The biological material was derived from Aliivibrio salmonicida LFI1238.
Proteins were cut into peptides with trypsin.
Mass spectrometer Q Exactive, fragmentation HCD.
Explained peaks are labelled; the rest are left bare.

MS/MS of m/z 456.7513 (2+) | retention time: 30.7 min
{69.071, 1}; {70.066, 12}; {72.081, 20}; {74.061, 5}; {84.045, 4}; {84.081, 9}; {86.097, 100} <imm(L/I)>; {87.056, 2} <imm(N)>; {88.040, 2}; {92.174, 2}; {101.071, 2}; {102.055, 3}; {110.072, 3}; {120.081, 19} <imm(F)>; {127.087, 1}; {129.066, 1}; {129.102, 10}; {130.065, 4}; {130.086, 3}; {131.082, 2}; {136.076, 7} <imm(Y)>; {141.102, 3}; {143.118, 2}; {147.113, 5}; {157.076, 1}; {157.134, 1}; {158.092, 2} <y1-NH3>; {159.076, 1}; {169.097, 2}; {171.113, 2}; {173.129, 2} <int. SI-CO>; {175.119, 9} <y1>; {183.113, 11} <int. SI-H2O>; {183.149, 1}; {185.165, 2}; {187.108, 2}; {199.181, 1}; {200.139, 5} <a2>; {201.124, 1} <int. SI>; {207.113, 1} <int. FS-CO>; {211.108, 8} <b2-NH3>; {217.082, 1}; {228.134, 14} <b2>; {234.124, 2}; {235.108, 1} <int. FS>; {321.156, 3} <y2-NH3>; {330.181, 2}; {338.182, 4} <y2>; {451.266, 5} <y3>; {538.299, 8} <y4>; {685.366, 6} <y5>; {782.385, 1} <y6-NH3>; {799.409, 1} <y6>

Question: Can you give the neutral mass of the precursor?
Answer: 911.488 Da, the result of (m/z minus 1.00728) times 2.

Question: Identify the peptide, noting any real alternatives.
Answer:
- LNFSIYR	99%

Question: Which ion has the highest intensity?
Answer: Peak m/z 86.097 -> imm(L/I): the immonium ion of leucine or isoleucine.

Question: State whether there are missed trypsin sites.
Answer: No missed cleavages.